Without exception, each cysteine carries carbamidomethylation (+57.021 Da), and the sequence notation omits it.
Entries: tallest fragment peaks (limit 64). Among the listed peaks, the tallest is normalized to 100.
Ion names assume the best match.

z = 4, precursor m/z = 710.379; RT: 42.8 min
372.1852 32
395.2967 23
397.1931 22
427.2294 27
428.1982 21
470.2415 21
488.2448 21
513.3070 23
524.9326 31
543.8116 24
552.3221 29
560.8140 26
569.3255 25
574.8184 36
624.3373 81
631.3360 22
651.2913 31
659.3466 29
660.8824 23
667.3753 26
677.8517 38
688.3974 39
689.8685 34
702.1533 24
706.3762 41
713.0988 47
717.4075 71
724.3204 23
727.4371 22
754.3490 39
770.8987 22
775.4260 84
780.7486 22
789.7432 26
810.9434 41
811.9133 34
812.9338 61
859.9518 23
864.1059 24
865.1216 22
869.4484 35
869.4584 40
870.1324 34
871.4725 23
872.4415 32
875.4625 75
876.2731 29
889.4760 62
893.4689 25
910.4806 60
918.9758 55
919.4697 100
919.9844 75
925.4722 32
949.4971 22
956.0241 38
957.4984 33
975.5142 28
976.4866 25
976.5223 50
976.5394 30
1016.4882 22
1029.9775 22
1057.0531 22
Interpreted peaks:
y5 688.3974
y6 775.4260
y7 889.4760
y22^3 875.4625
b7 727.4371
b12^2 667.3753
b14^2 812.9338
b16^2 918.9758
b17^2 975.5142
y7-H2O 871.4725
y7-NH3 872.4415
y14-H2O^2 869.4484
b16^2 13C 919.4697
Best candidate: TIGVDKLENILHQYPDINSEWLLK
How sure: 90%
Modifications: none
Formula: C130H204N32O39
Theoretical neutral mass: 2837.4963 Da
Share of listed intensity explained: 28%
Bonds covered: 8 of 23
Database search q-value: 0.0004
Observed mass: 2837.487 Da

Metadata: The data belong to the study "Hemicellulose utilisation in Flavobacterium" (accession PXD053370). The origin of the sample is Flavobacterium sp. F52. The sample: strain: DSM2064 (UW101); material: whole cells; medium: minimal A medium with glucose. The proteins had been digested by trypsin. Instrument = Orbitrap Fusion.